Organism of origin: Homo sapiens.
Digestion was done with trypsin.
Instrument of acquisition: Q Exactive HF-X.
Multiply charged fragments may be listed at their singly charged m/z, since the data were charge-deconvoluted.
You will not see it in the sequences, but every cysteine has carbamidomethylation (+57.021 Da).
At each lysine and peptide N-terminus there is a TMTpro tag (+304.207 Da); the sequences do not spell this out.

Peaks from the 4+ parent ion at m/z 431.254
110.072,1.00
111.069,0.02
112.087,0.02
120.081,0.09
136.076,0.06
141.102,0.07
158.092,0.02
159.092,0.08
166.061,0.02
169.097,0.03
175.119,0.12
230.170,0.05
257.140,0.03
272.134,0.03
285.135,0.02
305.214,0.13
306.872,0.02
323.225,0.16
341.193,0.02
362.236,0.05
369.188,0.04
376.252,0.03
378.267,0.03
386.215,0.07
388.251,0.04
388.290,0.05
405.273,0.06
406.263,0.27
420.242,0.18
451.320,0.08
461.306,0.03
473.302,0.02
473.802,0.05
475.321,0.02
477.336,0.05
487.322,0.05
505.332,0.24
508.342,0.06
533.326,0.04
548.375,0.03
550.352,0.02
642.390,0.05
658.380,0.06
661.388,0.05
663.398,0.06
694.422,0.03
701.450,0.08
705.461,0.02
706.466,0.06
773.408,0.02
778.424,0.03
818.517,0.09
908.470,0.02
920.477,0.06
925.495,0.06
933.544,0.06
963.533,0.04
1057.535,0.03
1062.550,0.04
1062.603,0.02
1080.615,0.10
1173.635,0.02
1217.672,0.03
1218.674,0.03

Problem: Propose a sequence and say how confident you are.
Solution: TVHFDKPNR
P(correct): 0.99

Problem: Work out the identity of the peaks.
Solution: 175.119 y1; 386.215 y3; 818.517 y4; 933.544 y5; 1080.615 y6; 1217.672 y7; 406.263 b1; 505.332 b2; 642.390 b3; 158.092 y1-NH3; 272.134 y2-NH3; 369.188 y3-NH3; 1062.603 y6-H2O; 487.322 b2-H2O; 378.267 a1; 477.336 a2; 257.140 internal HF-CO; 285.135 internal HF; 110.072 immonium H; 112.087 immonium R-NH3; 120.081 immonium F; 305.214 whole tag; 1218.674 y7 isotope

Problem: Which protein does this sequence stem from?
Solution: RAB11-binding protein RELCH (RELCH, Q9P260), residues 475 to 483.

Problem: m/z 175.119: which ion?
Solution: m/z: 175.119 | Ion: y1 | Description: the last residue (R), charge 1+

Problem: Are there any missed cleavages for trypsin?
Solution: None present.